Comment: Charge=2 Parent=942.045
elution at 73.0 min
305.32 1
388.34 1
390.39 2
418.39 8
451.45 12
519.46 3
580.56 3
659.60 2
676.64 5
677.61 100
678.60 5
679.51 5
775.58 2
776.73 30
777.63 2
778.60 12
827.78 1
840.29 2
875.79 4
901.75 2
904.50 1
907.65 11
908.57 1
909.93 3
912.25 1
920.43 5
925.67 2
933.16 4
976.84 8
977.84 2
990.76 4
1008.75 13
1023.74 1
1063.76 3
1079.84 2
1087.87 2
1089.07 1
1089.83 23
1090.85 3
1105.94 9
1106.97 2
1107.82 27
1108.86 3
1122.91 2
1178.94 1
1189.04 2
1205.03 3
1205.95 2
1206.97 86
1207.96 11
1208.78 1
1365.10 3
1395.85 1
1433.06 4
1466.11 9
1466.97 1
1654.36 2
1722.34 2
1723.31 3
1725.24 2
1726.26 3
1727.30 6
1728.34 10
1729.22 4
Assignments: 677.61: y3 | 1206.97: b8 | 776.73: y4 | 1107.82: b7 | 1089.83: b7-H2O | 1008.75: b6 | 451.45: y1 | 778.60: b4 | 907.65: b5 | 1207.96: b8 13C | 1105.94: y7 | 1466.11: y10 | 418.39: b1 | 976.84: y6 | 678.60: y3 13C | 1433.06: b10 | 990.76: b6-H2O | 933.16: precursor-H2O 2+ | 875.79: y5 | 1090.85: b7-H2O 13C | 1205.03: y8 | 580.56: y2 | 1108.86: b7 13C | 519.46: b2 | 1087.87: y7-H2O | 777.63: y4 13C | 1079.84: a7 | 1205.95: y8 13C | 659.60: y3-H2O | 390.39: a1 | 1106.97: y7 13C | 977.84: y6 13C | 908.57: b5 13C | 1466.97: y10 13C | 1089.07: y7-H2O 13C
Sequences that fit:
1. (+304.21)-ITC(+57.02)VETVVPEK(+304.21), almost certain
Chemical formula: C71[13C]14H145N15[15N]4O25S
Share of listed intensity explained: 84%
Backbone bonds with an ion: 10 of 10
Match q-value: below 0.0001
Protein: Tyrosine-protein kinase BTK (BTK, Q06187)
Species: Homo sapiens

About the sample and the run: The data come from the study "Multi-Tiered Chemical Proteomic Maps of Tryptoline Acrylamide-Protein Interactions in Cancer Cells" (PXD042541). The sample material stems from Homo sapiens. Experimental condition: strain: Ramos; material: cells. The sample was digested using trypsin. Peptides were fragmented with CID. The fragment scans are low resolution (about ±0.5 m/z).